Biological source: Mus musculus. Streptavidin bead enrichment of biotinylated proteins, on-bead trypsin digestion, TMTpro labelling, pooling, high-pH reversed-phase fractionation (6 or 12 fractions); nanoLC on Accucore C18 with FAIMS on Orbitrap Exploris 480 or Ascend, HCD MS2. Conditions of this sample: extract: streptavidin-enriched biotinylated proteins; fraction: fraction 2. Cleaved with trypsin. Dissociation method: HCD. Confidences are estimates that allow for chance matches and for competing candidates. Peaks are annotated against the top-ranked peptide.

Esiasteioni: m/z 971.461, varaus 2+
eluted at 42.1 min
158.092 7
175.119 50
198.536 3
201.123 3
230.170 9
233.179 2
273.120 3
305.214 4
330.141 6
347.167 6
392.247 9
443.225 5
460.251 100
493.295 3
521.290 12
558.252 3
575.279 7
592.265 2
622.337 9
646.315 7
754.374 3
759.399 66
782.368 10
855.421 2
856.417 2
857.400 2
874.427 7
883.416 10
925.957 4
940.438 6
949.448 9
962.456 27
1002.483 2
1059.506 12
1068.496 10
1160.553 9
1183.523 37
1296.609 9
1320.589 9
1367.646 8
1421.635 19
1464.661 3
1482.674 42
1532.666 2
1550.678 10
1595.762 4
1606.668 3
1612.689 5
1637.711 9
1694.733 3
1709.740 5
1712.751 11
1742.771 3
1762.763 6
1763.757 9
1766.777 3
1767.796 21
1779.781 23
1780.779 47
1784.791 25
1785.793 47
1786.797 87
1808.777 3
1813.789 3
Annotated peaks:
  175.12 y1
  347.17 y3
  460.25 y4
  575.28 y5
  646.32 y6
  759.40 y7
  874.43 y8
  1002.48 y9
  1059.51 y10
  1160.55 y11
  1320.59 y12
  1421.64 y13
  1550.68 y14
  392.25 b1
  521.29 b2
  622.34 b3
  782.37 b4
  883.42 b5
  940.44 b6
  1068.50 b7
  1183.52 b8
  1296.61 b9
  1367.65 b10
  1482.67 b11
  1595.76 b12
  1767.80 b14
  158.09 y1-NH3
  273.12 y2-NH3
  330.14 y3-NH3
  443.23 y4-NH3
  558.25 y5-NH3
  856.42 y8-H2O
  857.40 y8-NH3
  1532.67 y14-H2O
  1464.66 b11-H2O
  493.30 a2
  754.37 a4
  855.42 a5
  962.46 p-H2O²⁺
  305.21 whole tag
Interpretation: [+304.2071]-SETC[+57.0215]TGQDLADLGDR
ID confidence: 99%
Mods: a TMTpro tag on the N-terminus and carbamidomethylation on C4; Formula: C71[13C]7H129N21[15N]2O32S; Theoretical neutral mass: 1940.9070 Da; Share of listed intensity explained: 63%; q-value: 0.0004; Organism: Mus musculus; Measured neutral mass: 1940.907 Da